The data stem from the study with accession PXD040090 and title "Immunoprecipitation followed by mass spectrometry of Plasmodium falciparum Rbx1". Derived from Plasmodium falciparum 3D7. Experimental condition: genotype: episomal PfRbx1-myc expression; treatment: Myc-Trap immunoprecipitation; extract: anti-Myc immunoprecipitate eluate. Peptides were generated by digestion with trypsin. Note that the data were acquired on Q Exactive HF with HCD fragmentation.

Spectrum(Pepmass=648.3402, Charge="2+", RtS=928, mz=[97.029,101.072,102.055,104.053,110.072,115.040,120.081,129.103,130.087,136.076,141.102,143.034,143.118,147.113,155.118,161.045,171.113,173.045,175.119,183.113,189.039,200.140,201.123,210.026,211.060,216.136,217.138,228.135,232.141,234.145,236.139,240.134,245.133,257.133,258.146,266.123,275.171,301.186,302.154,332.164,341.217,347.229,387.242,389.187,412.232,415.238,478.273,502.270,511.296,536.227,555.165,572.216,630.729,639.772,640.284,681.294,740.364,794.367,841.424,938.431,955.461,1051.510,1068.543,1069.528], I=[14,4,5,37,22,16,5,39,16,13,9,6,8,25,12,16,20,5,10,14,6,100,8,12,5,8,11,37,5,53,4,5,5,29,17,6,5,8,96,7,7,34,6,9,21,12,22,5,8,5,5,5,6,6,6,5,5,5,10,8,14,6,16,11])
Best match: NILNTNDVHQK
Conf.: 0.99
Other candidates: -
PTMs: none | Molecular formula: C54H90N18O19 | Theoretical neutral mass: 1294.6630 Da | Precursor error: +2.2 ppm | Backbone bonds with an ion: 8 of 10 | Neutral mass: 1294.666 Da | Stretches of unproven order: N1-I2, N6-D7
Fragment matches: {"imm Q": 101.072, "imm H": 110.072, "y1-H2O": 129.103, "y1-NH3": 130.087, "y1": 147.113, "a2": 200.140, "b2": 228.135, "y2-NH3": 258.146, "y2": 275.171, "b3": 341.217, "y3": 412.232, "y4": 511.296, "y6": 740.364, "y7": 841.424, "y8-NH3": 938.431, "y8": 955.461, "y9-NH3": 1051.510, "y9": 1068.543}